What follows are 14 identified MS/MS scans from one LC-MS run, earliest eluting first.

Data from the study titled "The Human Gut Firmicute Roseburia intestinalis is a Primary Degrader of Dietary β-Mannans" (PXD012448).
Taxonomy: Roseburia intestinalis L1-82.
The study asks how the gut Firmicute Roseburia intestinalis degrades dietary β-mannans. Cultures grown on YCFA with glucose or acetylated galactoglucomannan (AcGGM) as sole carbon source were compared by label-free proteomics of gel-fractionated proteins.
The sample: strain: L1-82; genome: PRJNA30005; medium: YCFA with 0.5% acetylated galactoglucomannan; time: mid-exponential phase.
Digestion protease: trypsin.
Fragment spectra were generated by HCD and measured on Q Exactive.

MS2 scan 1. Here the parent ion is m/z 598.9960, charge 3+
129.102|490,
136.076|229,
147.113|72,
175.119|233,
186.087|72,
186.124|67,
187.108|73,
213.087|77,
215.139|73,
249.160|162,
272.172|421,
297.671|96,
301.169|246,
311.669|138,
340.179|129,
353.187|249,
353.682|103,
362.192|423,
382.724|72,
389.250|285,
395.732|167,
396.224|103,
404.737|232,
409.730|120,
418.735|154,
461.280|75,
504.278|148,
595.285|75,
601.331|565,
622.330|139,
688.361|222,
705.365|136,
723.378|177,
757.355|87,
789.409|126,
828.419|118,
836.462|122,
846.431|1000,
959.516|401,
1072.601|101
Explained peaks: 175.119 -> y1 +R, 389.250 -> y3 +IT, 504.278 -> y4 +D, 601.331 -> y5 +P, 301.169 -> y5(2+), 688.361 -> y6 +S, 789.409 -> y7 +T, 846.431 -> y8 +G, 959.516 -> y9 +I, 1072.601 -> y10 +L, 622.330 -> b5, 311.669 -> b5(2+), 723.378 -> b6 +T, 362.192 -> b6(2+), 836.462 -> b7 +L, 418.735 -> b7(2+), 186.124 -> y3-18(2+), 828.419 -> y8-18, 705.365 -> b6-18, 353.187 -> b6-18(2+), 353.682 -> b6-17(2+), 409.730 -> b7-18(2+), 213.087 -> int. PD, 215.139 -> int. TL
Rank 1: KINEHTLIGTSPDITR (confidence 99%)

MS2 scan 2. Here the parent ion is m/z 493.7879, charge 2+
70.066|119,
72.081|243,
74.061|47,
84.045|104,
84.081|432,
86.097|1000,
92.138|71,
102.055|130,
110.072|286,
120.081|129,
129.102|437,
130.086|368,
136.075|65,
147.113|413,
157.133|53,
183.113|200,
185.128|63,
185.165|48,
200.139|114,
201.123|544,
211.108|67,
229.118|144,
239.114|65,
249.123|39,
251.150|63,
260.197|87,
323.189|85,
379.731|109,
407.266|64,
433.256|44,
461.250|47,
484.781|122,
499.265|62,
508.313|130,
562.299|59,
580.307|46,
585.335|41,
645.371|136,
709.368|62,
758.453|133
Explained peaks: 147.113 -> y1 +K, 260.197 -> y2 +I, 407.266 -> y3 +F, 508.313 -> y4 +T, 645.371 -> y5 +H, 323.189 -> y5(2+), 758.453 -> y6 +L, 379.731 -> y6(2+), 229.118 -> b2 +EV, 580.307 -> b5 +LHT, 129.102 -> y1-18, 130.086 -> y1-17, 211.108 -> b2-18, 461.250 -> b4-18, 562.299 -> b5-18, 709.368 -> b6-18, 102.055 -> a1, 201.123 -> a2, 484.781 -> parent-18(2+), 239.114 -> int. HT, 249.123 -> int. TF, 251.150 -> int. LH, 499.265 -> int. LHTF, 72.081 -> immonium V, 74.061 -> immonium T, 84.045 -> immonium E-18, 84.081 -> immonium K-17, 86.097 -> immonium L/I, 110.072 -> immonium H, 120.081 -> immonium F
Rank 1: EVLHTFIK (confidence 99%)

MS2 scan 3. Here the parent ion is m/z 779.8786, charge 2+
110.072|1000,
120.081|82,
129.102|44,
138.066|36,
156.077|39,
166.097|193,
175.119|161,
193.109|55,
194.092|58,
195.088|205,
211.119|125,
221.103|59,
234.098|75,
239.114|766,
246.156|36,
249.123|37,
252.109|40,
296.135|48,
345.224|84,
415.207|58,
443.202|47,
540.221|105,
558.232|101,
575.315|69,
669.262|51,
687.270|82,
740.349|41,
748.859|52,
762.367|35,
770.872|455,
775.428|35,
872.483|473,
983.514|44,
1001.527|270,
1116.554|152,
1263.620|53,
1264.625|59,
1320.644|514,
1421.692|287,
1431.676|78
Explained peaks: 175.119 -> y1 +R, 246.156 -> y2 +A, 345.224 -> y3 +V, 575.315 -> y5 +TE, 775.428 -> y7 +TV, 872.483 -> y8 +P, 1001.527 -> y9 +E, 1116.554 -> y10 +D, 1263.620 -> y11 +F, 1320.644 -> y12 +G, 1421.692 -> y13 +T, 239.114 -> b2 +HT, 296.135 -> b3 +G, 443.202 -> b4 +F, 558.232 -> b5 +D, 687.270 -> b6 +E, 983.514 -> y9-18, 221.103 -> b2-18, 540.221 -> b5-18, 669.262 -> b6-18, 211.119 -> a2, 415.207 -> a4, 770.872 -> parent-18(2+), 110.072 -> immonium H, 120.081 -> immonium F, 1264.625 -> y11 M+1
Rank 1: HTGFDEPTVTEVAR (confidence 99%)

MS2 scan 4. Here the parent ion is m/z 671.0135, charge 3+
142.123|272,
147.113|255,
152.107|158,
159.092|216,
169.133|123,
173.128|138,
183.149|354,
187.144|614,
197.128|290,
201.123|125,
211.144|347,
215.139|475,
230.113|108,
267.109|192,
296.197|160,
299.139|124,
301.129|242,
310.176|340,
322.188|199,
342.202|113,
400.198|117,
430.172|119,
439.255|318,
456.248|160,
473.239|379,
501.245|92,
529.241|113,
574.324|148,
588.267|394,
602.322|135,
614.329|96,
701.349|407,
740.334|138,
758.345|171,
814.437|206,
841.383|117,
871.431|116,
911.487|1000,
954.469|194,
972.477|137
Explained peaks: 147.113 -> y1 +K, 310.176 -> y2 +Y, 473.239 -> y3 +Y, 588.267 -> y4 +D, 701.349 -> y5 +I, 814.437 -> y6 +L, 911.487 -> y7 +P, 456.248 -> y7(2+), 215.139 -> b2 +LT, 614.329 -> b5 +VYH, 871.431 -> b7 +EQ, 972.477 -> b8 +T, 197.128 -> b2-18, 296.197 -> b3-18, 954.469 -> b8-18, 187.144 -> a2, 173.128 -> int. TV-28, 183.149 -> int. PL-28, 201.123 -> int. TV, 211.144 -> int. PL, 230.113 -> int. QT, 267.109 -> int. HE, 301.129 -> int. YH, 342.202 -> int. LID, 400.198 -> int. VYH, 430.172 -> int. YHE, 439.255 -> int. PLID, 501.245 -> int. TVYH, 529.241 -> int. VYHE, 602.322 -> int. PLIDY
Rank 1: LTVYHEQTQPLIDYYK (confidence 99%)

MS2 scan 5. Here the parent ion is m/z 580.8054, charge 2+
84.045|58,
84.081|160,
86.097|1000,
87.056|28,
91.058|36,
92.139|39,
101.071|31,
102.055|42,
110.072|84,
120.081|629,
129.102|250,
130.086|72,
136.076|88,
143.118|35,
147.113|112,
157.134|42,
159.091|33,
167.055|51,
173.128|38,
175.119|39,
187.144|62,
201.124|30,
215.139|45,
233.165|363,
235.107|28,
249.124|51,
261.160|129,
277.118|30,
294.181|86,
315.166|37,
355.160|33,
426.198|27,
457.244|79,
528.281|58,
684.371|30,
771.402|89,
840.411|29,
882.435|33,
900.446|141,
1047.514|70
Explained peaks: 147.113 -> y1 +K, 294.181 -> y2 +F, 457.244 -> y3 +Y, 528.281 -> y4 +A, 684.371 -> y6 +GV, 771.402 -> y7 +S, 900.446 -> y8 +E, 1047.514 -> y9 +F, 261.160 -> b2 +IF, 129.102 -> y1-18, 130.086 -> y1-17, 882.435 -> y8-18, 233.165 -> a2, 235.107 -> int. AY, 249.124 -> int. FE-28, 277.118 -> int. FE, 315.166 -> int. SGVA, 84.045 -> immonium E-18, 84.081 -> immonium K-17, 86.097 -> immonium L/I, 102.055 -> immonium E, 120.081 -> immonium F, 136.076 -> immonium Y
Rank 1: IFESGVAYFK (confidence 99%)

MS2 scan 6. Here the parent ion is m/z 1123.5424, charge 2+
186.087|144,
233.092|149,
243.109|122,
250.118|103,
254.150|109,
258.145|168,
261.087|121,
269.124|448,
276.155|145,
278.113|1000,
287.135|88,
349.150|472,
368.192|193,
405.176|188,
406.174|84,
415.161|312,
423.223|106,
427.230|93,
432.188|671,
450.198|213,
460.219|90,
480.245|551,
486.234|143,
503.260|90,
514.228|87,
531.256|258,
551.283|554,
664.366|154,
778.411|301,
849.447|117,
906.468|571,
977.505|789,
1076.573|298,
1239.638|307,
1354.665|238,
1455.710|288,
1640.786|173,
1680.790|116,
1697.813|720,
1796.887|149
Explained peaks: 276.155 -> y2 +EK, 423.223 -> y3 +F, 480.245 -> y4 +G, 551.283 -> y5 +A, 664.366 -> y6 +I, 778.411 -> y7 +N, 849.447 -> y8 +A, 906.468 -> y9 +G, 977.505 -> y10 +A, 1076.573 -> y11 +V, 1239.638 -> y12 +Y, 1354.665 -> y13 +D, 1455.710 -> y14 +T, 1640.786 -> y16 +GQ, 1697.813 -> y17 +G, 1796.887 -> y18 +V, 278.113 -> b2 +YN, 349.150 -> b3 +A, 450.198 -> b4 +T, 258.145 -> y2-18, 1680.790 -> y17-17, 261.087 -> b2-17, 432.188 -> b4-18, 531.256 -> b5-18, 250.118 -> a2, 186.087 -> int. NA, 243.109 -> int. GGQ, 269.124 -> int. NAT-18, 287.135 -> int. NAT, 405.176 -> int. AGFE
Rank 1: YNATVGGQTDYVAGANIAGFEK (confidence 99%)

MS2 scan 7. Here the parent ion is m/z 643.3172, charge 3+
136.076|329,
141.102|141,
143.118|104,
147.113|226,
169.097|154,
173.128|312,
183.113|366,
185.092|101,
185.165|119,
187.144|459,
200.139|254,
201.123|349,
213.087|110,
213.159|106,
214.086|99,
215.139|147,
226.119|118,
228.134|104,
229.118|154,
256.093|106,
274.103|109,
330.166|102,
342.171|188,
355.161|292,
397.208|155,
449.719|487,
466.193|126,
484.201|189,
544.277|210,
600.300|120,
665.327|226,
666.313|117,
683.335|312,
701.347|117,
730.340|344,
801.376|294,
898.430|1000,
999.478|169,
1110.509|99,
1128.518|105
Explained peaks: 147.113 -> y1 +K, 397.208 -> y3 +SY, 544.277 -> y4 +F, 730.340 -> y6 +GE, 801.376 -> y7 +A, 898.430 -> y8 +P, 449.719 -> y8(2+), 999.478 -> y9 +T, 1128.518 -> y10 +E, 228.134 -> b2 +QV, 600.300 -> b6, 701.347 -> b7 +T, 484.201 -> b5-17, 683.335 -> b7-18, 200.139 -> a2, 141.102 -> int. PA-28, 169.097 -> int. PA, 173.128 -> int. TV-28, 183.113 -> int. TV-18, 201.123 -> int. TV, 226.119 -> int. PAG, 229.118 -> int. VE, 256.093 -> int. GDT-18, 274.103 -> int. GDT, 330.166 -> int. TVE, 355.161 -> int. PAGE, 136.076 -> immonium Y
Rank 1: QVGDTVTVETPAGEFSYK (confidence 99%)

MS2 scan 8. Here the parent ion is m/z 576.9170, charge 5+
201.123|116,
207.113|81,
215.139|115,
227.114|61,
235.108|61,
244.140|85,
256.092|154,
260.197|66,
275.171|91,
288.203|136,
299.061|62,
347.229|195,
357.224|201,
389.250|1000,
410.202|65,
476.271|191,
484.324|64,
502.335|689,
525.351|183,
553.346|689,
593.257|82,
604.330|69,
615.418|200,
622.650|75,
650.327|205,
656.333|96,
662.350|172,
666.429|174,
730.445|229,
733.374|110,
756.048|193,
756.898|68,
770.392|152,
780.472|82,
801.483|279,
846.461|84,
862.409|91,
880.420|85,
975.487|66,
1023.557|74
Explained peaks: 288.203 -> y2 +IR, 389.250 -> y3 +T, 502.335 -> y4 +L, 615.418 -> y5 +L, 730.445 -> y6 +D, 801.483 -> y7 +A, 244.140 -> b2 +SR, 357.224 -> b3 +I, 553.346 -> b5 +PV, 666.429 -> b6 +I, 780.472 -> b7 +N, 1023.557 -> b10 +AGD, 770.392 -> b15(2+), 622.650 -> b18(3+) +PTQ, 656.333 -> b19(3+) +T, 756.048 -> b22(3+) +LAD, 484.324 -> y4-18, 227.114 -> b2-17, 975.487 -> b19-17(2+), 525.351 -> a5, 215.139 -> int. TL
Rank 1: SRIPVINAGDGGHQHPTQTLADLLTIR (confidence 99%)

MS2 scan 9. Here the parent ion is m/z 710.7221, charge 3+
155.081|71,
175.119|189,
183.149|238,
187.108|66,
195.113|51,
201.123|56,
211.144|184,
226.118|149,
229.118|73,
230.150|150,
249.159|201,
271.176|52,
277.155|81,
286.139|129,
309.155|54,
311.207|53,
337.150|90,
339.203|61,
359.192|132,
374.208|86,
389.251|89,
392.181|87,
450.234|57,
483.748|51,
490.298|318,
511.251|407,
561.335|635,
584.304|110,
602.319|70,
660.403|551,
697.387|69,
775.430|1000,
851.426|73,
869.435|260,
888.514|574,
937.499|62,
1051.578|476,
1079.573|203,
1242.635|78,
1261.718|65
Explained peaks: 175.119 -> y1 +R, 389.251 -> y3 +TL, 490.298 -> y4 +T, 561.335 -> y5 +A, 660.403 -> y6 +V, 775.430 -> y7 +D, 888.514 -> y8 +L, 1051.578 -> y9 +Y, 1261.718 -> y11 +PL, 230.150 -> b2 +TK, 359.192 -> b3 +E, 584.304 -> b6 +PGA, 697.387 -> b7 +L, 869.435 -> b9 +GD, 483.748 -> b10(2+) +P, 1079.573 -> b11 +L, 1242.635 -> b12 +Y, 271.176 -> y2-17, 851.426 -> b9-18, 155.081 -> int. PG, 183.149 -> int. PL-28, 201.123 -> int. LD-28, 211.144 -> int. PL, 226.118 -> int. PGA, 229.118 -> int. LD, 249.159 -> int. LY-28, 277.155 -> int. LY, 286.139 -> int. LGD, 339.203 -> int. PGAL, 374.208 -> int. PLY, 392.181 -> int. YLD, 511.251 -> int. PGALGD, 602.319 -> int. PLYLD
Rank 1: TKEPGALGDPLYLDVATTLR (confidence 99%)

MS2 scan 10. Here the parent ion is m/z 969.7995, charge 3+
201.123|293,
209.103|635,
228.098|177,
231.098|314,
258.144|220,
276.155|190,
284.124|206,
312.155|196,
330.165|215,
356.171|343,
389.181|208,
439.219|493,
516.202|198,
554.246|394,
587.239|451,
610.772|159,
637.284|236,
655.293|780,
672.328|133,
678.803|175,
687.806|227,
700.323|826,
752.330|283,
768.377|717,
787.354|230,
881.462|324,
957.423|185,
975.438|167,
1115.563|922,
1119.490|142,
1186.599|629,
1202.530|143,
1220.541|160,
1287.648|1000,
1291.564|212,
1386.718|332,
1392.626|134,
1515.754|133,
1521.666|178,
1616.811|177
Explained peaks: 276.155 -> y2 +EK, 439.219 -> y3 +Y, 554.246 -> y4 +D, 655.293 -> y5 +T, 768.377 -> y6 +I, 881.462 -> y7 +I, 1115.563 -> y9 +FS, 1186.599 -> y10 +A, 1287.648 -> y11 +T, 1386.718 -> y12 +V, 1515.754 -> y13 +E, 1616.811 -> y14 +T, 209.103 -> b2 +AH, 356.171 -> b3 +F, 516.202 -> b4 +C[+57.0215], 587.239 -> b5 +A, 700.323 -> b6 +I, 787.354 -> b7 +S, 975.438 -> b9 +ST, 1119.490 -> b11 +SG, 1220.541 -> b12 +T, 610.772 -> b12(2+), 1291.564 -> b13 +A, 1392.626 -> b14 +T, 1521.666 -> b15 +E, 258.144 -> y2-18, 637.284 -> y5-18, 957.423 -> b9-18, 1202.530 -> b12-18, 687.806 -> b14-18(2+), 752.330 -> b15-18(2+), 672.328 -> a6, 201.123 -> int. IS, 231.098 -> int. TE, 312.155 -> int. TEV-18, 330.165 -> int. TEV
Rank 1: AHFC[+57.0215]AISSTSGTATEVTAFSIITDYEK (confidence 99%)

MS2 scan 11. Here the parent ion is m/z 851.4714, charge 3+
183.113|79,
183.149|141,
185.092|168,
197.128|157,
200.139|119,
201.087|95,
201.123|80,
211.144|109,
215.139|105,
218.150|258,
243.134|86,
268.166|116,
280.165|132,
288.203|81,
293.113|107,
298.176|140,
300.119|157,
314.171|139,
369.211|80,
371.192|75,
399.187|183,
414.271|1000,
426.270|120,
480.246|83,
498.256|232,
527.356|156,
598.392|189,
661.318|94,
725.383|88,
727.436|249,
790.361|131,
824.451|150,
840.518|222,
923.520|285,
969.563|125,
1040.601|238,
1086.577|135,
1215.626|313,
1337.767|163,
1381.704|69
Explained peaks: 218.150 -> y2 +AK, 414.271 -> y4 +PV, 527.356 -> y5 +L, 598.392 -> y6 +A, 727.436 -> y7 +E, 840.518 -> y8 +L, 969.563 -> y9 +E, 1040.601 -> y10 +A, 1337.767 -> y13 +PSI, 426.270 -> b4, 725.383 -> b7 +PSD, 824.451 -> b8 +V, 923.520 -> b9 +V, 1086.577 -> b10 +Y, 1215.626 -> b11 +E, 200.139 -> y2-18, 201.123 -> y2-17, 1381.704 -> b13-18, 183.149 -> int. LP-28, 185.092 -> int. PS, 197.128 -> int. PV, 201.087 -> int. AE, 211.144 -> int. LP, 215.139 -> int. EL-28, 243.134 -> int. EL, 268.166 -> int. PVA, 280.165 -> int. TPV-18, 293.113 -> int. YE, 298.176 -> int. TPV, 300.119 -> int. PSD, 314.171 -> int. DVV, 369.211 -> int. PSIA, 399.187 -> int. VPSD, 498.256 -> int. PSDVV, 661.318 -> int. PSDVVY
Rank 1: KTPVPSDVVYEPSIAELEALPVAK (confidence 99%)

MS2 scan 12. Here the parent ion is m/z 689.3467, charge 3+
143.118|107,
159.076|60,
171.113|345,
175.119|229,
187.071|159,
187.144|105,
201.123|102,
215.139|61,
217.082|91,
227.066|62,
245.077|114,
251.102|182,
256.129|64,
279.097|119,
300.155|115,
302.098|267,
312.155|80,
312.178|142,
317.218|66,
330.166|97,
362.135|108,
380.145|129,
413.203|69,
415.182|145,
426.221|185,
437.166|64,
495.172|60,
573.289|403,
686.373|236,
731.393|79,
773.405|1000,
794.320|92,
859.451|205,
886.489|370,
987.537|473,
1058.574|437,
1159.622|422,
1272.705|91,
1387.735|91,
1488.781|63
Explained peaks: 175.119 -> y1 +R, 312.178 -> y2 +H, 426.221 -> y3 +N, 573.289 -> y4 +F, 686.373 -> y5 +L, 773.405 -> y6 +S, 886.489 -> y7 +I, 987.537 -> y8 +T, 1058.574 -> y9 +A, 1159.622 -> y10 +T, 1272.705 -> y11 +L, 1387.735 -> y12 +D, 1488.781 -> y13 +T, 171.113 -> b2 +LG, 300.155 -> b3 +E, 415.182 -> b4 +D, 794.320 -> b7 +YTD, 143.118 -> a2, 159.076 -> int. GE-28, 187.071 -> int. GE, 187.144 -> int. LT-28, 201.123 -> int. IS, 215.139 -> int. LT, 217.082 -> int. TD, 227.066 -> int. ED-18, 245.077 -> int. ED, 251.102 -> int. DY-28, 279.097 -> int. DY, 302.098 -> int. GED, 312.155 -> int. TDL-18, 330.166 -> int. TDL, 362.135 -> int. DYT-18, 380.145 -> int. DYT, 495.172 -> int. DYTD
Rank 1: LGEDYTDLTATISLFNHR (confidence 99%)

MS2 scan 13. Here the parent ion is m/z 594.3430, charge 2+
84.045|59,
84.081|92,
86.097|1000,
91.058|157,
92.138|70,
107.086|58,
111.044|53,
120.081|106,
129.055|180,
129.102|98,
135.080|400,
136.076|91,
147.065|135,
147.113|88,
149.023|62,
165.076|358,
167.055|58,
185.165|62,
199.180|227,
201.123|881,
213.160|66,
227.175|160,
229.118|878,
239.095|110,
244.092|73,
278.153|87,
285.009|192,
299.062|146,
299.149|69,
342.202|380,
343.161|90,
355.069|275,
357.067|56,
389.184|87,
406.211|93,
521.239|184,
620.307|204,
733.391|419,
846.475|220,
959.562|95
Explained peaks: 147.113 -> y1 +K, 278.153 -> y2 +M, 406.211 -> y3 +Q, 521.239 -> y4 +D, 620.307 -> y5 +V, 733.391 -> y6 +L, 846.475 -> y7 +I, 959.562 -> y8 +L, 229.118 -> b2 +DL, 342.202 -> b3 +L, 129.102 -> y1-18, 389.184 -> y3-17, 201.123 -> a2, 185.165 -> int. LV-28, 199.180 -> int. LL-28, 213.160 -> int. LV, 227.175 -> int. LL, 244.092 -> int. DQ, 343.161 -> int. VDQ, 84.045 -> immonium Q-17, 84.081 -> immonium K-17, 86.097 -> immonium L/I
Rank 1: DLLILVDQMK (confidence 99%)

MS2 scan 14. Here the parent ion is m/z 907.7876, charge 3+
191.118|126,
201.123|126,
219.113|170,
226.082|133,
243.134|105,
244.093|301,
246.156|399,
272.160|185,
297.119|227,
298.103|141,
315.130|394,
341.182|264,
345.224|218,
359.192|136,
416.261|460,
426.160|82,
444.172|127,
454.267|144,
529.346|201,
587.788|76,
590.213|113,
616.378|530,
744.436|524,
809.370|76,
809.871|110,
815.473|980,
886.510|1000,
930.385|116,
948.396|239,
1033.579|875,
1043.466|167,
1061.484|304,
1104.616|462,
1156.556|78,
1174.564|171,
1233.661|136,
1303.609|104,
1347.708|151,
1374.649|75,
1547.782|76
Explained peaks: 246.156 -> y2 +AR, 345.224 -> y3 +V, 416.261 -> y4 +A, 529.346 -> y5 +I, 616.378 -> y6 +S, 744.436 -> y7 +Q, 815.473 -> y8 +A, 886.510 -> y9 +A, 1033.579 -> y10 +F, 1104.616 -> y11 +A, 1233.661 -> y12 +E, 1347.708 -> y13 +N, 1547.782 -> y15 +EA, 272.160 -> b3 +TGL, 359.192 -> b4 +S, 948.396 -> b9, 1061.484 -> b10 +L, 1174.564 -> b11 +I, 1303.609 -> b12 +E, 1374.649 -> b13 +A, 341.182 -> b4-18, 454.267 -> b5-18, 930.385 -> b9-18, 1043.466 -> b10-18, 1156.556 -> b11-18, 191.118 -> int. AF-28, 201.123 -> int. LS, 219.113 -> int. AF, 226.082 -> int. NE-18, 243.134 -> int. IE, 244.093 -> int. NE, 297.119 -> int. EAN-18, 315.130 -> int. EAN, 444.172 -> int. EANE
Rank 1: TGLSIDDMDLIEANEAFAAQSIAVAR (confidence 99%)